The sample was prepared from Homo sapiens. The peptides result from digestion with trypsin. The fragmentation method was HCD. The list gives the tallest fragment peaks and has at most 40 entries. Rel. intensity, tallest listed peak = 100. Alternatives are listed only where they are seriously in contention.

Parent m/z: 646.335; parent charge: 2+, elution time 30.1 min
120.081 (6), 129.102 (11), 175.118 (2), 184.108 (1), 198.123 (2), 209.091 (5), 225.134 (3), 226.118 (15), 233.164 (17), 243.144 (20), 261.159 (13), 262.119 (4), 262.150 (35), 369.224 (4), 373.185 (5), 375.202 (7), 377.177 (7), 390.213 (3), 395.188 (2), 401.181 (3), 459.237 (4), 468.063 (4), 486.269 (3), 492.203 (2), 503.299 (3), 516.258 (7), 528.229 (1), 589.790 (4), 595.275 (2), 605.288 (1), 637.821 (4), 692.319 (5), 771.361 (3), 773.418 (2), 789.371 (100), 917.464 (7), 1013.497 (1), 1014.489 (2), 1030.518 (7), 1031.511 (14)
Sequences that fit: {"LFNKPSIDDSR": "99%"}
Elemental formula: C56H90N16O19
Explained intensity: 83%
Bond coverage: 10 of 10
Protein: Putative ankyrin repeat domain-containing protein 26-like protein (ANKRD26P1, Q6NSI1)
Protein positions: 267-277
Organism: Homo sapiens
Precursor neutral mass: 1290.655 Da
Assigned peaks:
  789.371 y_7
  262.150 y_2
  243.144 internal NK
  233.164 a_2
  1031.511 y_9
  261.159 b_2
  516.258 y_9^2
  917.464 y_8
  375.202 b_3
  1030.518 b_9
  377.177 y_3
  120.081 Imm-F
  692.319 y_6
  589.790 y_10^2
  459.237 y_8^2
  637.821 p-17^2
  262.119 internal FN
  771.361 y_7-18
  390.213 internal FNK
  486.269 b_4-17
  503.299 b_4
  1014.489 y_9-17
  492.203 y_4
  175.118 y_1
  395.188 y_7^2
  1013.497 b_9-17
  528.229 internal PSIDD
  605.288 y_5